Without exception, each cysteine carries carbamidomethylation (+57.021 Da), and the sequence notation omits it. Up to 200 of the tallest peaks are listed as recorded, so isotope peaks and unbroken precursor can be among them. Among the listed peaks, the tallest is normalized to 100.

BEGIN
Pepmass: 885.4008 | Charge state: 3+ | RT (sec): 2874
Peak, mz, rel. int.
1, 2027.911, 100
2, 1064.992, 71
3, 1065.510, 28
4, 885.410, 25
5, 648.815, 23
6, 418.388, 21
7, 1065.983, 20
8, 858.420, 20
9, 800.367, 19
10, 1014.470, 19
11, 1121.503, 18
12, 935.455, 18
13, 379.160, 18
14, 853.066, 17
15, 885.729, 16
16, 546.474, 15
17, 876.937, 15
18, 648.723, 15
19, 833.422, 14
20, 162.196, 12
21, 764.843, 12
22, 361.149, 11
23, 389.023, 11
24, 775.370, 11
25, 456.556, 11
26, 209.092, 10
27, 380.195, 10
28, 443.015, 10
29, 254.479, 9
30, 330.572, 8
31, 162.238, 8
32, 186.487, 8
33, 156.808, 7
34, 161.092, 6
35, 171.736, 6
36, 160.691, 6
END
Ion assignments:
858.420  y7
833.422  y14²⁺
876.937  y15²⁺
2027.911  y17
1014.470  y17²⁺
1064.992  y18²⁺
209.092  b2
379.160  b4-H2O
380.195  IHE internal
Best hit: (pyro)-QPSTETCDSSNIHEVKPEQIEDK
ID confidence: 0.90
Modified residues: cyclisation to pyroglutamate on the N-terminus
Molecular formula: C109H172N30O45S
Theoretical neutral mass: 2653.1814 Da
Explained intensity: 42%
Bonds covered: 6 of 22
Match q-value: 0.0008
Source protein: Microtubule-associated protein (LOC113108378, A0A6P6Q501)
Residues: 389-411
Order taken from the database: Q1-P2, S3-E5, C7-D8, S10-K16, P17-K23

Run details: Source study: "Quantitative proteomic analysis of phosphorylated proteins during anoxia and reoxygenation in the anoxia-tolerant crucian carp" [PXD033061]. Species of origin: Carassius carassius. Cleaved with trypsin. For these measurements the instrument was Q Exactive.